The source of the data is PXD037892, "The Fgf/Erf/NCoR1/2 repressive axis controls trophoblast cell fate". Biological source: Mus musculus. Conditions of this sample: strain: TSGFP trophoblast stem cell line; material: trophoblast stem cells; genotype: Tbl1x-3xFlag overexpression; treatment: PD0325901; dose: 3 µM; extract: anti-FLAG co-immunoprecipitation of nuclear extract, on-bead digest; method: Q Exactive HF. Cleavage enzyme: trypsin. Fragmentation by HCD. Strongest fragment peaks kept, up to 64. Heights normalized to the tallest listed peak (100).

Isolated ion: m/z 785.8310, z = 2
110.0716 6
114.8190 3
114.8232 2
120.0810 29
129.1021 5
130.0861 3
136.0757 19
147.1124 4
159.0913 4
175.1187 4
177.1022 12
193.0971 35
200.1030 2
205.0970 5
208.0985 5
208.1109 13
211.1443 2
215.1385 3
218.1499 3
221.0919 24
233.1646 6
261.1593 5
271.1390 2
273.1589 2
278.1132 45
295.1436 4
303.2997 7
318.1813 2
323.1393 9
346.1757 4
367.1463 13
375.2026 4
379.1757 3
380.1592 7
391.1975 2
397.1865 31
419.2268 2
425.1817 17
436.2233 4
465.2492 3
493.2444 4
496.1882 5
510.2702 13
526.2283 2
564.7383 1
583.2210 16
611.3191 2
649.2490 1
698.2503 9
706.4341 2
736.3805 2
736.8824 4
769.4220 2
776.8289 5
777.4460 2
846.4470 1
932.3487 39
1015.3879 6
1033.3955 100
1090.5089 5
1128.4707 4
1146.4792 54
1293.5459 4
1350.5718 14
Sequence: GYGFITFSDSEC(mmts)AK
Certainty: firm, 99%
PTMs: methylthio (MMTS) blocking on C12
Calculated monoisotopic mass: 1569.6480 Da
Precursor mass error: -0.3 ppm
Backbone bonds with an ion: 11 of 13
Protein match: RNA-binding protein 39 (Rbm39, Q8VH51)
Species: Mus musculus
Residues whose order the peaks leave open: G1-Y2, F7-S8
Peak identities: Imm-F (120.0810); y1-18 (129.1021); y1-17 (130.0861); Imm-Y (136.0757); y1 (147.1124); int(GF-28) (177.1022); a2 (193.0971); int(GF) (205.0970); int(IT) (215.1385); y2 (218.1499); b2 (221.0919); int(FI-28) (233.1646); int(FI) (261.1593); b3 (278.1132); int(GFI) (318.1813); y3 (367.1463); a4 (397.1865); int(GFIT) (419.2268); b4 (425.1817); y4 (496.1882); y10-18^2+ (564.7383); y5 (583.2210); y6 (698.2503); precursor-18^2+ (776.8289); y8 (932.3487); y9-18 (1015.3879); y9 (1033.3955); y10-18 (1128.4707); y10 (1146.4792); y11 (1293.5459); y12 (1350.5718)